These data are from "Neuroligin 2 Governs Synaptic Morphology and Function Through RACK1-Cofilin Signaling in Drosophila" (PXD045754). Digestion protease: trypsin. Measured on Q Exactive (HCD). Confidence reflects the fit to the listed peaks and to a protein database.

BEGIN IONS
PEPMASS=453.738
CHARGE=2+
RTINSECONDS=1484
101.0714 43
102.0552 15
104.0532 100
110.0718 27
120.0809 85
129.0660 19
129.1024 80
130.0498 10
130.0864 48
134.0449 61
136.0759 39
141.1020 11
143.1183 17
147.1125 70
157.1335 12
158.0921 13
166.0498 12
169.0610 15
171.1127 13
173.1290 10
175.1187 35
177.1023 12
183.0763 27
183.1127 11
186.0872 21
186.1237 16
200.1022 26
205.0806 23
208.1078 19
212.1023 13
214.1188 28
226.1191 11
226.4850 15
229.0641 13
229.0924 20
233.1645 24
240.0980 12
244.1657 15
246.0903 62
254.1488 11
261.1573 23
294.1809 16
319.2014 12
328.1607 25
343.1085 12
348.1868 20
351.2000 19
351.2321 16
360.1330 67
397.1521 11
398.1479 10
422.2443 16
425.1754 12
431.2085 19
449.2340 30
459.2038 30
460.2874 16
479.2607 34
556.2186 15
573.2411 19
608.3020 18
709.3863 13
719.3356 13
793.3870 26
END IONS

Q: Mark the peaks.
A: 147.1125 is y1; 294.1809 is y2; 351.2000 is y3; 422.2443 is y4; 479.2607 is y5; 608.3020 is y6; 793.3870 is y8; 171.1127 is b2; 129.1024 is y1-H2O; 130.0864 is y1-NH3; 719.3356 is y7-NH3; 143.1183 is a2; 186.0872 is GAG internal; 101.0714 is Q immonium; 102.0552 is E immonium; 120.0809 is F immonium

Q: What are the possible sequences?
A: LGQEGAGFK, high

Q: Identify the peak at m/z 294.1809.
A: m/z 294.1809 represents y2, namely the last 2 residues (FK), charge 1+.

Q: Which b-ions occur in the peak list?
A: b2.

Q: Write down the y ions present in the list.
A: y1, y2, y3, y4, y5, y6 and y8.